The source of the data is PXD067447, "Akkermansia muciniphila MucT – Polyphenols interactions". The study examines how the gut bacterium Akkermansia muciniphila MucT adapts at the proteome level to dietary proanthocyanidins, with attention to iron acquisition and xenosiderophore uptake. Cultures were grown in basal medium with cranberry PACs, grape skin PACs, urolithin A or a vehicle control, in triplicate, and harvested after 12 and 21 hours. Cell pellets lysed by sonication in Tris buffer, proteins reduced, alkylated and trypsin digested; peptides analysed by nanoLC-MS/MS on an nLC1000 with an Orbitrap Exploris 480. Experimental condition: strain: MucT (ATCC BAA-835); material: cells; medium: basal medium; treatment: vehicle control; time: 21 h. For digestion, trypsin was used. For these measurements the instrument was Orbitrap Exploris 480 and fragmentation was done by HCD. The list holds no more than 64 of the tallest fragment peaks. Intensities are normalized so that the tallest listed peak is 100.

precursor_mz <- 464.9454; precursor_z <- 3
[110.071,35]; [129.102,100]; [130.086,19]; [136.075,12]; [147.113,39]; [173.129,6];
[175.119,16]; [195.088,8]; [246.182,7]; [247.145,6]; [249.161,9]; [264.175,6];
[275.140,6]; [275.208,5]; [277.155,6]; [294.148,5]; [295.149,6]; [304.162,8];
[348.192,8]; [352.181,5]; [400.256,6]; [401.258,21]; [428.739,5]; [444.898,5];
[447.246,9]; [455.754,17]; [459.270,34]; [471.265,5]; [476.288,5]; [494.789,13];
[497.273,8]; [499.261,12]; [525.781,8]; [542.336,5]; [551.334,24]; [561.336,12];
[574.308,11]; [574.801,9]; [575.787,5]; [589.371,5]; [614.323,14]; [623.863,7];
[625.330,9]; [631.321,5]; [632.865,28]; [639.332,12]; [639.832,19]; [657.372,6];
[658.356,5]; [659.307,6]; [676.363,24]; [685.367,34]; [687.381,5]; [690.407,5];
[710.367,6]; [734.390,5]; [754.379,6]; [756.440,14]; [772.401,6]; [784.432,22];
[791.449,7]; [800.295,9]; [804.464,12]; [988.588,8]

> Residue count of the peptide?
Its length is 12 residues.

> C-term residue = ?
Residue: lysine (K).

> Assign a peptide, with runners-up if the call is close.
KYLALKDGTQKK
Est. probability: 99%
Alternatives: none

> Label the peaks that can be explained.
147.113 y1; 275.208 y2; 561.336 y5; 676.363 y6; 804.464 y7; 459.270 y8++; 988.588 y9; 494.789 y9++; 551.334 y10++; 632.865 y11++; 476.288 b4; 589.371 b5; 623.863 b11++; 129.102 y1-H2O; 130.086 y1-NH3; 658.356 y6-H2O; 542.336 y10-H2O++; 275.140 b2-NH3; 264.175 a2; 348.192 int YLA; 136.075 Imm-Y